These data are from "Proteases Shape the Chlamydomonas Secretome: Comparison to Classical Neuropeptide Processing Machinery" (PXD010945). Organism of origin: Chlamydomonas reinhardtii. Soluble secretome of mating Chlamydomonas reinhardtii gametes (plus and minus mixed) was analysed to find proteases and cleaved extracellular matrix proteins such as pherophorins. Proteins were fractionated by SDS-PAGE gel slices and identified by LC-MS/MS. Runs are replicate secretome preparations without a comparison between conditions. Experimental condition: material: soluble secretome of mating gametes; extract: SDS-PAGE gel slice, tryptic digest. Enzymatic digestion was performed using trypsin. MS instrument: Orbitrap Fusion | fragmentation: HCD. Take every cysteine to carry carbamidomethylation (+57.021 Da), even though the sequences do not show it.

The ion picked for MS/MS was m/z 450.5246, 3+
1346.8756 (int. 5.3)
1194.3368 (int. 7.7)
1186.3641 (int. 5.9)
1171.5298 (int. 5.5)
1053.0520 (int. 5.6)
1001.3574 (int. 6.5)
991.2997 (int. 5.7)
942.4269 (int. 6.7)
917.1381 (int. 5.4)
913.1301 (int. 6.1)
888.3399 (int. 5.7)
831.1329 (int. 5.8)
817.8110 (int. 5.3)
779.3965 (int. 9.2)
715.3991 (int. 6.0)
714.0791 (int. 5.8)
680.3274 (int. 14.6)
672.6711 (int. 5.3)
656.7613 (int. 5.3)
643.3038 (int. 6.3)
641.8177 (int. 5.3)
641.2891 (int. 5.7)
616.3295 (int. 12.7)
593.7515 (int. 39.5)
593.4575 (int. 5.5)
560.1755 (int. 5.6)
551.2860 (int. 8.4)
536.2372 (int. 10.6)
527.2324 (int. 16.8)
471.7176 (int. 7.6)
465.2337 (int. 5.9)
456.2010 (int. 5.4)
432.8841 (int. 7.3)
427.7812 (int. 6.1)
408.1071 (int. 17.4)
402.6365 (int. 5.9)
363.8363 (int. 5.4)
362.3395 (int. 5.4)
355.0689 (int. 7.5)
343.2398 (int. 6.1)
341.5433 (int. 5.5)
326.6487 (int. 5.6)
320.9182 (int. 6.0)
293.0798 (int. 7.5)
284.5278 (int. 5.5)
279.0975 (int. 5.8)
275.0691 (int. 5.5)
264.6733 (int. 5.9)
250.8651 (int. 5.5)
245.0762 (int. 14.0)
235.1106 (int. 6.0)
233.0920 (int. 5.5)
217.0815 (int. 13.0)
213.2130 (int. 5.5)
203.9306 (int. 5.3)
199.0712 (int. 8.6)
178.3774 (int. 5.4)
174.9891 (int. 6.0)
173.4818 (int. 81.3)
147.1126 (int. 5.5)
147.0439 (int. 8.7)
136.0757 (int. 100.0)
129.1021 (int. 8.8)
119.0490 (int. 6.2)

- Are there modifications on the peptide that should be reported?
  Yes; dioxidation on M4 and oxidation on M8.

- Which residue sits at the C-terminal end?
  It is lysine (K).

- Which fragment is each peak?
  147.1126 y1; 551.2860 y4; 680.3274 y5; 779.3965 y6; 942.4269 y7; 471.7176 y7^2+; 536.2372 y8^2+; 593.7515 y9^2+; 279.0975 b2; 129.1021 y1-18; 616.3295 y5-64; 715.3991 y6-64; 527.2324 y8-18^2+; 408.1071 DEM(diox) internal; 136.0757 imm Y

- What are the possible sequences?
  #1 YDEM(diox)VEEM(ox)KK (0.90)

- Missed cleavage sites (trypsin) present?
  The missed-cleavage count is 1, with no cut after K9.